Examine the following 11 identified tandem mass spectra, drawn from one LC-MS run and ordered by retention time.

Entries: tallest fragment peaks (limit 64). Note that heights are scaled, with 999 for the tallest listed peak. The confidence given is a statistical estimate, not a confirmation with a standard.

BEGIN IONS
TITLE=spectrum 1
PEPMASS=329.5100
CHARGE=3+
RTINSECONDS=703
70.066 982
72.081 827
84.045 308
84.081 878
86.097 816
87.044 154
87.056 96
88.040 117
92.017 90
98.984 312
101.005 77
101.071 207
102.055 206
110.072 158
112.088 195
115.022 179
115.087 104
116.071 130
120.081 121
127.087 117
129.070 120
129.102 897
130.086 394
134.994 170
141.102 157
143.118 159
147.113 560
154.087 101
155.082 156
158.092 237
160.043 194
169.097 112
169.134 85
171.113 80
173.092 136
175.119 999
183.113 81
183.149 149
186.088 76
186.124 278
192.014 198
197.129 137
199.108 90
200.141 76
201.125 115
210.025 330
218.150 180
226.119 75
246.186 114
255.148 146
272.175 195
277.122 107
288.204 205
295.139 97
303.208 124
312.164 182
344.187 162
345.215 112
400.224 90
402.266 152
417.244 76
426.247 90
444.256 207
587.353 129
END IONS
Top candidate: VEAPEDKAK, probability 0.90
Precursor neutral mass: 985.508 Da
Order taken from the database: V1-A3, P4-K7
Interpreted peaks: imm(P) = 70.066; imm(V) = 72.081; imm(E-H2O) = 84.045; imm(K-NH3) = 84.081; imm(D) = 88.040; imm(E) = 102.055; y1-H2O = 129.102; y1-NH3 = 130.086; y1 = 147.113; y2-H2O = 200.141; a2 = 201.125; y2 = 218.150; y6 2+ = 344.187

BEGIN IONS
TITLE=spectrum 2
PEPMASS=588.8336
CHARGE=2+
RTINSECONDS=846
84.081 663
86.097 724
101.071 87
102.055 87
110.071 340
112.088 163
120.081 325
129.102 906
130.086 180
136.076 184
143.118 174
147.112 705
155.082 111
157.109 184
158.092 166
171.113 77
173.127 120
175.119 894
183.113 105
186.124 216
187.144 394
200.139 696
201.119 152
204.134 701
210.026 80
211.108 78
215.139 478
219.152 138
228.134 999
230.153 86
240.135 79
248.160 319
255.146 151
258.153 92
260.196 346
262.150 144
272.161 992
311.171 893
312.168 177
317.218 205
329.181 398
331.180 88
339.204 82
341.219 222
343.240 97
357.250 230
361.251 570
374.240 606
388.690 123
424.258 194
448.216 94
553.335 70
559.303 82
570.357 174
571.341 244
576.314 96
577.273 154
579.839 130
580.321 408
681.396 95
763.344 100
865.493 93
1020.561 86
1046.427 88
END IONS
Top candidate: RPGIGLSPSHR, probability 0.90
Precursor neutral mass: 1175.653 Da
Order taken from the database: P2-S7, P8-S9
Interpreted peaks: imm(L/I) = 86.097; imm(H) = 110.071; imm(R-NH3) = 112.088; y1-H2O = 157.109; y1-NH3 = 158.092; y1 = 175.119; precursor-H2O 2+ = 579.839; precursor-NH3 2+ = 580.321; b7 = 681.396; b9 = 865.493; y10 = 1020.561

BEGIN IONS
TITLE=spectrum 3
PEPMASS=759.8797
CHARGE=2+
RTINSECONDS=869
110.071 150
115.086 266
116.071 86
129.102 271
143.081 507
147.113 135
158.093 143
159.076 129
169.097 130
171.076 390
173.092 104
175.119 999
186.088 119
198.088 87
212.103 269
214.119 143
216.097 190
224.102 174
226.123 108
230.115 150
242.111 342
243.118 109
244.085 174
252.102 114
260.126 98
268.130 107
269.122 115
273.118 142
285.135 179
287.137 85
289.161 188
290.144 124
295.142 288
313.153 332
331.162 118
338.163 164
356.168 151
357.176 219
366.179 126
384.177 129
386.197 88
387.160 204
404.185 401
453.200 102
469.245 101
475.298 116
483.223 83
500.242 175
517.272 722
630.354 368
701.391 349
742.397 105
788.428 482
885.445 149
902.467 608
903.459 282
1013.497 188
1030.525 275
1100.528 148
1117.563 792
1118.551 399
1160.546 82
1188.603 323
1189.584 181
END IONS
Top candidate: AASTASQNSAIINDR, probability 0.99
Precursor neutral mass: 1517.745 Da
Order taken from the database: none
Interpreted peaks: a2 = 115.086; b2 = 143.081; y1-NH3 = 158.093; internal-AS = 159.076; internal-TA = 173.092; y1 = 175.119; internal-SQ-H2O = 198.088; b3-H2O = 212.103; internal-SQ = 216.097; b3 = 230.115; internal-AST-H2O = 242.111; internal-AST = 260.126; internal-ASQ-H2O = 269.122; y2-NH3 = 273.118; internal-ASQ = 287.137; y2 = 290.144; b4-H2O = 313.153; b4 = 331.162; y7-NH3 2+ = 386.197; y3-NH3 = 387.160; y3 = 404.185; y4-NH3 = 500.242; y4 = 517.272; y5 = 630.354; y6 = 701.391; y7 = 788.428; y8-NH3 = 885.445; y8 = 902.467; y9-NH3 = 1013.497; y9 = 1030.525; y10-NH3 = 1100.528; y10 = 1117.563; y11 = 1188.603

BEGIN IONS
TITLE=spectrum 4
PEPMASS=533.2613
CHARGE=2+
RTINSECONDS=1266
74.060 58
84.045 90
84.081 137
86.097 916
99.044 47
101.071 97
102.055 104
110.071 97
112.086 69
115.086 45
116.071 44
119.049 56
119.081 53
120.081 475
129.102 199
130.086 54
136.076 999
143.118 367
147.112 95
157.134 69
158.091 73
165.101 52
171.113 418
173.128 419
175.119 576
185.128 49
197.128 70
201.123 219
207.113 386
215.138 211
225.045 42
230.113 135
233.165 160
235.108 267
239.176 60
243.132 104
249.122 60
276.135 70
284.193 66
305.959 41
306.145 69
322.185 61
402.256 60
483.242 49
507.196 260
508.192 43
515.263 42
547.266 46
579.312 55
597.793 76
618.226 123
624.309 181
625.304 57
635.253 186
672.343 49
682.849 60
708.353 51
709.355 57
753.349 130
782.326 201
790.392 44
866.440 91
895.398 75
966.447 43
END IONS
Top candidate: VALFQGC(cam)DR, probability 0.99
Precursor neutral mass: 1064.508 Da
Order taken from the database: G6-D8
Interpreted peaks: imm(Q-NH3) = 84.045; imm(L/I) = 86.097; imm(Q) = 101.071; imm(R-NH3) = 112.086; imm(F) = 120.081; a2 = 143.118; y1-NH3 = 158.091; b2 = 171.113; y1 = 175.119; b3 = 284.193; y4 = 507.196; y5-NH3 = 618.226; y5 = 635.253; y6 = 782.326; y7 = 895.398; y8 = 966.447

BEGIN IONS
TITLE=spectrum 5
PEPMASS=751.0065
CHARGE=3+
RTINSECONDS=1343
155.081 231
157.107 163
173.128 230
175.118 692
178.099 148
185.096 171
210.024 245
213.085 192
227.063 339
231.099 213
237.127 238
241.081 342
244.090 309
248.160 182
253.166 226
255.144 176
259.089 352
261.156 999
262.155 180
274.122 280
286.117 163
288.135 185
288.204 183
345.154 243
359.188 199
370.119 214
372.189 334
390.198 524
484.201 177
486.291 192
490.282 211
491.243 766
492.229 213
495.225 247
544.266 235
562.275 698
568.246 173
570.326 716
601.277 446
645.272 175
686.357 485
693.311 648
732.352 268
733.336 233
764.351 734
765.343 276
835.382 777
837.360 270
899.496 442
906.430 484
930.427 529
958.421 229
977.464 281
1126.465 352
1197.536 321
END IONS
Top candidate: (ac)-SDQKKEEEEEAAAAMATEGGK, probability 0.90
Precursor neutral mass: 2249.998 Da
Order taken from the database: S1-E10, G19-K21
Interpreted peaks: b2-H2O = 227.063; internal-EGG = 244.090; y3 = 261.156; internal-AAM = 274.122; internal-AAAM = 345.154; y4-H2O = 372.189; y4 = 390.198; b4-NH3 = 484.201; y5 = 491.243; y6-H2O = 544.266; y6 = 562.275; y7 = 693.311; y8 = 764.351; y9 = 835.382; y10 = 906.430; y11 = 977.464

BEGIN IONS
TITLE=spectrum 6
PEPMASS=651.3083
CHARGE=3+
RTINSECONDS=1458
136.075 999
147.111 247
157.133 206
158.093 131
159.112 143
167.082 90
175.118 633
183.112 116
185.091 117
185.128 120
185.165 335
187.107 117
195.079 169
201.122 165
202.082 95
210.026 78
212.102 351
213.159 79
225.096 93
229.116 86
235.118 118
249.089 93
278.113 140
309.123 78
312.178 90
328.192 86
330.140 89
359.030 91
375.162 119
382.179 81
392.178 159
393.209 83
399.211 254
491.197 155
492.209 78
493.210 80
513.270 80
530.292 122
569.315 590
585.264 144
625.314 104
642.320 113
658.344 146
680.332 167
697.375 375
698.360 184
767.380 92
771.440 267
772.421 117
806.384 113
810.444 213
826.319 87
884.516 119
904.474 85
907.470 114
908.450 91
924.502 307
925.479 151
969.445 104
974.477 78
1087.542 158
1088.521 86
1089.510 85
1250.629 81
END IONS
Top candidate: M(ox)TQNPNYYNLQGISHR, probability 0.99
Precursor neutral mass: 1950.903 Da
Order taken from the database: M1-T2, Q3-N4, P5-N6, N9-L10, G12-I13
Interpreted peaks: imm(Y) = 136.075; y1-NH3 = 158.093; y1 = 175.118; b2-CH4SO = 185.091; b2 = 249.089; y2 = 312.178; y3-NH3 = 382.179; y3 = 399.211; b4 = 491.197; y5 = 569.315; y6 = 697.375; y8-NH3 = 907.470; y8 = 924.502; y10 = 1250.629

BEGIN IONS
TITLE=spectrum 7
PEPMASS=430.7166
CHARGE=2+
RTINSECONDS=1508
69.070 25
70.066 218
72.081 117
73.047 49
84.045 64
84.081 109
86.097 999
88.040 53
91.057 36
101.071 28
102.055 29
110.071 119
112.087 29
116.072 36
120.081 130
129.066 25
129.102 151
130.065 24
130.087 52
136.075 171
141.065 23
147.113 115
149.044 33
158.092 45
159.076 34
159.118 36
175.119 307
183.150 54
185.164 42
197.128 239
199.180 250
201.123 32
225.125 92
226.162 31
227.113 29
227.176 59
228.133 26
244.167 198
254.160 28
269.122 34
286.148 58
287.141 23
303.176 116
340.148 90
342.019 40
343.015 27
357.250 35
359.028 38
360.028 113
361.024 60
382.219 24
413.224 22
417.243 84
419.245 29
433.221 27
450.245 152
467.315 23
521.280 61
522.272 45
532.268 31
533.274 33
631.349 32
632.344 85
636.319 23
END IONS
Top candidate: (pyro)-QLDAFQR, probability 0.99
Precursor neutral mass: 859.419 Da
Order taken from the database: Q1-L2
Interpreted peaks: a1 = 84.045; imm(L/I) = 86.097; imm(D) = 88.040; imm(Q) = 101.071; imm(R-NH3) = 112.087; imm(F) = 120.081; y1-NH3 = 158.092; y1 = 175.119; a2 = 197.128; b2 = 225.125; y2-NH3 = 286.148; y2 = 303.176; b3 = 340.148; y3-NH3 = 433.221; y3 = 450.245; y4 = 521.280; y5 = 636.319

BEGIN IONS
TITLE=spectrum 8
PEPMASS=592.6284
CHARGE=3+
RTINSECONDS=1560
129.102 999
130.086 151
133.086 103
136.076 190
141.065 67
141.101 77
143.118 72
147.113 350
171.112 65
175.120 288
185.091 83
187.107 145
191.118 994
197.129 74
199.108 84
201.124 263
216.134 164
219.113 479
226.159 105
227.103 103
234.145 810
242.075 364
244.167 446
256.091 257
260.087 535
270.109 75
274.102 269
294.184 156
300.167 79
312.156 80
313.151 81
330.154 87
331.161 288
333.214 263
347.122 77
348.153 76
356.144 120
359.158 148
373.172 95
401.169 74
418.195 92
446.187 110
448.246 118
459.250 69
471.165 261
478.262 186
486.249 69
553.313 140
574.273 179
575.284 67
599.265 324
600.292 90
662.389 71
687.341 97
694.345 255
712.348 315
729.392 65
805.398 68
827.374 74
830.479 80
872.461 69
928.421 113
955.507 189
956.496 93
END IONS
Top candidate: AFASDITDPEEDKIPK, probability 0.90
Precursor neutral mass: 1774.863 Da
Order taken from the database: A1-F2, A3-D8, P9-I14
Interpreted peaks: y1-H2O = 129.102; y1-NH3 = 130.086; y1 = 147.113; a2 = 191.118; b2 = 219.113; y2 = 244.167; internal-ASD-H2O = 256.091; internal-ASD = 274.102; internal-PEE = 356.144; internal-EDK = 373.172; y8 2+ = 478.262; internal-PEEDK = 599.265; internal-PEEDKI = 712.348; y8 = 955.507

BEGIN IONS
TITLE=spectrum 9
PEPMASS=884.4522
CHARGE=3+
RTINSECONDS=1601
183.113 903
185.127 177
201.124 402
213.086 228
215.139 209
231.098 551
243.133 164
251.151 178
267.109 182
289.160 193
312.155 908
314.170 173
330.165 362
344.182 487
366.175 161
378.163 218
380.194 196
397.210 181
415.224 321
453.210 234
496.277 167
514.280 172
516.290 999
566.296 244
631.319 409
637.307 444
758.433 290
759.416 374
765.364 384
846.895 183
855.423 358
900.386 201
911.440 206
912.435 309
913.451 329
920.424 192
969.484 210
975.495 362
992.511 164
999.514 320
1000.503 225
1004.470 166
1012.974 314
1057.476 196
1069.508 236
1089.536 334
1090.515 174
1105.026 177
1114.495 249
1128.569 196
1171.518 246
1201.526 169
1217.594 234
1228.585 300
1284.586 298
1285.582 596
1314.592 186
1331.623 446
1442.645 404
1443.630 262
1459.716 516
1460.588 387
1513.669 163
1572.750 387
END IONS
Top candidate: VTELALSVEHLQNQNSEKDQVNR, probability 0.99
Precursor neutral mass: 2650.335 Da
Order taken from the database: V1-T2, L4-A5, V8-E9, S16-E17, Q20-V21, N22-R23
Interpreted peaks: b2-H2O = 183.113; internal-LA = 185.127; b2 = 201.124; internal-TE-H2O = 213.086; internal-EL-CO = 215.139; internal-TE = 231.098; internal-EL = 243.133; internal-HL = 251.151; internal-EH = 267.109; y2 = 289.160; b3-H2O = 312.155; internal-ELA = 314.170; b3 = 330.165; internal-TEL = 344.182; internal-EHL = 380.194; internal-SVEH = 453.210; b5-H2O = 496.277; b5 = 514.280; y4 = 516.290; y5 = 631.319; y6 = 759.416; y14-NH3 2+ = 846.895; y14 2+ = 855.423; y15-NH3 2+ = 911.440; y16 2+ = 969.484; y8 = 975.495; y17-NH3 2+ = 1004.470; y17 2+ = 1012.974; y9 = 1089.536; y10 = 1217.594; y11-NH3 = 1314.592; y11 = 1331.623; y12-NH3 = 1442.645; y12 = 1459.716; y13 = 1572.750

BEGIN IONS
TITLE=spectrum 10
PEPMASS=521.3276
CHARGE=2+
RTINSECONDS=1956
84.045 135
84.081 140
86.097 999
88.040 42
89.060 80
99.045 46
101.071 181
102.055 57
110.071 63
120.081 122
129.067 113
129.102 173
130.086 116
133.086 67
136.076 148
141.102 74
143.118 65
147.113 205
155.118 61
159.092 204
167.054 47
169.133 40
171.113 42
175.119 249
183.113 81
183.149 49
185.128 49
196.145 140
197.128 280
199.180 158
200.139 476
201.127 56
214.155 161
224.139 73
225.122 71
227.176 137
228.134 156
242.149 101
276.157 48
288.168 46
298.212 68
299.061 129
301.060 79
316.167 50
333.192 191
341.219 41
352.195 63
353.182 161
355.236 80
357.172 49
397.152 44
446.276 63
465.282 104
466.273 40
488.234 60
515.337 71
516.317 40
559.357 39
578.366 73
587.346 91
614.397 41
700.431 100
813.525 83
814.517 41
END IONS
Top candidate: QIQLLLWK, probability 0.98
Precursor neutral mass: 1040.641 Da
Order taken from the database: Q1-I2, Q3-L4
Interpreted peaks: imm(Q-NH3) = 84.045; imm(K-NH3) = 84.081; imm(L/I) = 86.097; a1 = 101.071; y1-H2O = 129.102; y1-NH3 = 130.086; y1 = 147.113; imm(W) = 159.092; a2 = 214.155; b2-H2O = 224.139; b2-NH3 = 225.122; b2 = 242.149; y2-NH3 = 316.167; y2 = 333.192; b3-H2O = 352.195; b3-NH3 = 353.182; internal-IQL = 355.236; y3 = 446.276; b4-H2O = 465.282; y4 = 559.357; b5-H2O = 578.366

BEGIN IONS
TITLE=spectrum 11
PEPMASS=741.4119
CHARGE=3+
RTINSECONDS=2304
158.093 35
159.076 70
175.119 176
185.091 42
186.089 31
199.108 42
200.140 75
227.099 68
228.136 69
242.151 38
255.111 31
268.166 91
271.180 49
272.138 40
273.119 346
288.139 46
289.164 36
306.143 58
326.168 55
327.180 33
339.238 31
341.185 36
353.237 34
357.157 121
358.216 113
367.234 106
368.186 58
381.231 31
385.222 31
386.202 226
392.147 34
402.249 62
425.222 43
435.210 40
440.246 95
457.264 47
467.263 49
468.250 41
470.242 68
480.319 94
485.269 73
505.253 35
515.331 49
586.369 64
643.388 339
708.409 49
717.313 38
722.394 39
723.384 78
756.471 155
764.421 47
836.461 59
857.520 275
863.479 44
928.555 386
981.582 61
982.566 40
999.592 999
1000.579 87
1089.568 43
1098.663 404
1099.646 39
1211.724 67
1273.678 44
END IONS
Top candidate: IPGIVPMQIPSPEVFEDLIK, probability 0.90
Precursor neutral mass: 2221.214 Da
Order taken from the database: I1-G3, I4-V5, P6-M7, P10-S11, P12-E13, F15-K20
Interpreted peaks: b3 = 268.166; b5 = 480.319; b7 = 708.409; y6 = 764.421; b8 = 836.461; y7 = 863.479; y9 = 1089.568; y11 = 1273.678

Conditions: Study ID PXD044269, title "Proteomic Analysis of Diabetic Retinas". Material from Mus musculus was analysed. The study asks how diabetes changes the retinal proteome and O-glycoproteome in mice. Retinas from streptozotocin-induced diabetic and vehicle-treated control mice were taken 12 weeks after injection and analysed by global GeLC-MS/MS proteomics, with a separate O-glycan enriched workflow. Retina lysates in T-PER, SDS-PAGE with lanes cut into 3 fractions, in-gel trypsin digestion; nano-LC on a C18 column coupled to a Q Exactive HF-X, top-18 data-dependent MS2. Sample details: strain: C57BL/6J; material: retina; extract: global proteome (no glycan enrichment). Protein digestion was performed with trypsin. Fragmentation used: HCD.